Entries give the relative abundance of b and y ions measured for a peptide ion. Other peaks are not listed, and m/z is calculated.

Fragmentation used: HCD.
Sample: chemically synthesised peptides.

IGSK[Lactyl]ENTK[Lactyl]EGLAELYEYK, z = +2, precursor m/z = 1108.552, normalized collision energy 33
147.113	43	y1
171.113	28	b2
310.176	100	y2
439.219	48	y3
458.261	23	b4
587.304	21	b5
602.282	77	y4
701.346	15	b6
715.366	41	y5
758.383	15	y12^2
844.409	21	y6
915.446	61	y7
1028.530	19	y8
1085.551	81	y9
1214.594	59	y10
1414.710	38	y11
1629.801	20	y13

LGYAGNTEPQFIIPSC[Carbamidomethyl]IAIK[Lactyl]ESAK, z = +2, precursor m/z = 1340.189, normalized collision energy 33
147.113	12	y1
305.182	17	y3
334.176	24	b3
405.213	5	b4
434.225	26	y4
462.235	7	b5
576.278	14	b6
634.341	100	y5
677.325	9	b7
747.425	42	y6
806.368	19	b8
818.462	52	y7
931.546	15	y8
1291.632	7	b12
1388.745	12	y12
1404.716	7	b13

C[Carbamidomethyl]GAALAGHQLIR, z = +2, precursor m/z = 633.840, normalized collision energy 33
175.119	21	y1
218.059	32	b2
288.203	5	y2
289.096	90	b3
360.134	39	b4
362.217	3	y6^2
397.735	8	y7^2
401.287	8	y3
454.277	6	y8^2
473.218	8	b5
489.796	8	y9^2
525.314	5	y10^2
529.346	10	y4
544.255	2	b6
553.825	5	y11^2
666.405	16	y5
723.426	67	y6
738.335	3	b8
794.463	100	y7
866.394	3	b9
907.547	49	y8
978.584	43	y9
979.478	3	b10
1049.621	13	y10
1092.562	2	b11
1106.643	7	y11

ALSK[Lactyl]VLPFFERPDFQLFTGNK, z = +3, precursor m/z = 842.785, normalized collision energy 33
147.113	10	y1
185.128	24	b2
261.156	16	y2
272.160	6	b3
318.177	20	y3
419.225	30	y4
472.277	8	b4
566.293	16	y5
571.345	8	b5
661.846	2	y11^2
679.377	6	y6
684.429	1	b6
726.367	2	y12^2
799.902	5	y13^2
807.436	2	y7
873.436	5	y14^2
921.962	100	y15^2
954.504	10	y8
978.504	46	y16^2
1028.039	28	y17^2
1128.097	4	y18^2
1166.584	9	y10
1171.613	10	y19^2
1322.685	3	y11
1451.728	2	y12
1598.796	3	y13
1745.865	2	y14
1842.917	8	y15

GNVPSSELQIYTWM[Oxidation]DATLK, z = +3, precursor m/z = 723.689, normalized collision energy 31
136.074	81	imm. Y
147.113	25	y1
172.072	100	b2
260.197	7	y2
271.140	13	b3
361.245	4	y3
368.193	5	b4
432.282	5	y4
440.715	5	y7^2
491.239	9	y8^2
671.299	9	b7
694.344	18	y6
784.384	9	b8
880.423	10	y7
901.438	3	y15^2
912.442	9	b9
949.964	7	y16^2
981.471	12	y8
1025.526	2	b10
1144.534	33	y9
1188.589	1	b11
1257.618	10	y10
1289.637	7	b12
1385.677	2	y11
1627.804	1	y13